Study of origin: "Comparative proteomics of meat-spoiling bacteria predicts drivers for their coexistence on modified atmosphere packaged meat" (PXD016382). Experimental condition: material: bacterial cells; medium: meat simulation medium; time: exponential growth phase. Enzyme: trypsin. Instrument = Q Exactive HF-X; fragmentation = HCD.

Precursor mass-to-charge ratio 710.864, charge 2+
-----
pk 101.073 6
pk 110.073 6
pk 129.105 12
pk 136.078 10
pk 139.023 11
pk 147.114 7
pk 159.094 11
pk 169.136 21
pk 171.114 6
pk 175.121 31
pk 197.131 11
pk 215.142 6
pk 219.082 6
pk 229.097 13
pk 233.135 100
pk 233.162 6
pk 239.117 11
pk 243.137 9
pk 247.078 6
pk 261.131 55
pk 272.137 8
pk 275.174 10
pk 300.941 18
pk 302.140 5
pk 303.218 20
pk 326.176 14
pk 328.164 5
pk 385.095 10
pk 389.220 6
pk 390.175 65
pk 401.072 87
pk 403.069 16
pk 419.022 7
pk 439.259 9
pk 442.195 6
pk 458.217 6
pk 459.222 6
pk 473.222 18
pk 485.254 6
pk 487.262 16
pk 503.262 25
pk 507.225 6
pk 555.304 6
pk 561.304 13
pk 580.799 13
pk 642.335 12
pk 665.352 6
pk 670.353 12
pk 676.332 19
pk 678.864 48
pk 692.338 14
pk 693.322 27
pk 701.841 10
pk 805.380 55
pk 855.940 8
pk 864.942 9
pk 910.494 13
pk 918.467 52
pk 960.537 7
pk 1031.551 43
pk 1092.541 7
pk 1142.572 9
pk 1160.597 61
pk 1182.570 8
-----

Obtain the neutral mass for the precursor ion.
By the relation M = (m/z − 1.00728) × 2, M is 1419.713 Da.

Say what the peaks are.
m/z 175.121: y1 +R
m/z 303.218: y2 +K
m/z 561.304: y4 +EE
m/z 676.332: y5 +D
m/z 805.380: y6 +E
m/z 918.467: y7 +I
m/z 1031.551: y8 +L
m/z 1160.597: y9 +E
m/z 580.799: y9^2+
m/z 261.131: b2 +M(ox)I
m/z 390.175: b3 +E
m/z 503.262: b4 +L
m/z 197.131: b2-CH4SO
m/z 326.176: b3-CH4SO
m/z 439.259: b4-CH4SO
m/z 485.254: b4-H2O
m/z 233.135: a2
m/z 678.864: parent-CH4SO^2+
m/z 215.142: internal IE-CO
m/z 243.137: internal IE

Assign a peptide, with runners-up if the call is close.
M(ox)IELIEDEEKR [99%]